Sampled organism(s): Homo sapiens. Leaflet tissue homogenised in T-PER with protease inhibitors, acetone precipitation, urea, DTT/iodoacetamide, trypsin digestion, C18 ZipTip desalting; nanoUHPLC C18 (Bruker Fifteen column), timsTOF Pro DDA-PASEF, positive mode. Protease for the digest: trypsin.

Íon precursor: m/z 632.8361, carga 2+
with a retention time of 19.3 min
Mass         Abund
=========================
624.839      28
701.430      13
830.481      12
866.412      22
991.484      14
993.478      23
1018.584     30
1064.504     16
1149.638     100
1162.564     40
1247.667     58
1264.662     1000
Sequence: DRYEINSLVR
Confidence in the match: probable
PTMs: none | Calculated mass: 1263.6571 Da | Error: +0.4 ppm | Explained intensity: 84%
Fragment matches:
1264.662 parent
1149.638 y9
991.484 b8
701.430 y6
830.481 y7